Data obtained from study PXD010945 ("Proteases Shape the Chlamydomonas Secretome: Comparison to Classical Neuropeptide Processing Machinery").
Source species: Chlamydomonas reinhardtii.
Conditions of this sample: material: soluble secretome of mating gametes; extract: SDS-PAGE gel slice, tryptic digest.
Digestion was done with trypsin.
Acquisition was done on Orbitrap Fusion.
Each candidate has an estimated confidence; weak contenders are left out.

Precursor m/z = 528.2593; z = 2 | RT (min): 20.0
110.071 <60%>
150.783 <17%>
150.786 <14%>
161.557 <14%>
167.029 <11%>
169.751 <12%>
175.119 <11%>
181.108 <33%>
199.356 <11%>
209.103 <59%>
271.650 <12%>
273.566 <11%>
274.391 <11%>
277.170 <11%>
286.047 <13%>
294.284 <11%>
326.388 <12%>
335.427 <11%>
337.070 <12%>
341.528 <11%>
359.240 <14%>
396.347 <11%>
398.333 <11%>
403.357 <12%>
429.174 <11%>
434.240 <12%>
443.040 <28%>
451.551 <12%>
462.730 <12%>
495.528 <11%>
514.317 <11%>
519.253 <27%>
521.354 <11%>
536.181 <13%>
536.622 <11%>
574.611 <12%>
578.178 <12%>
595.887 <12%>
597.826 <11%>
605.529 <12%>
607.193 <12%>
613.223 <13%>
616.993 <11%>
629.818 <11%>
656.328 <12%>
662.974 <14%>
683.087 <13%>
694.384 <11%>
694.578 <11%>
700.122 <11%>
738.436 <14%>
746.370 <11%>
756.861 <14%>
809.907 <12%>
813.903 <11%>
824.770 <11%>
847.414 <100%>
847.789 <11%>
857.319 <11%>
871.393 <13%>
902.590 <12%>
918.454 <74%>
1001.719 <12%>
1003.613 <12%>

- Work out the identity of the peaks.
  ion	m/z
y1+	175.119
y3+	359.240
y6+	746.370
y7+	847.414
y8+	918.454
b2+	209.103
a2+	181.108
p-H2O++	519.253
immonium H	110.071

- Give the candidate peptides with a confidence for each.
    HATEEELAR (0.99)

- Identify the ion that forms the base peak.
  Ion: y7+. m/z: 847.414. Corresponds to the last 7 residues (TEEELAR), charge 1+.

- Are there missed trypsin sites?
  No site was missed.

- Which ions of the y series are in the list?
  y1, y3, y6, y7 and y8.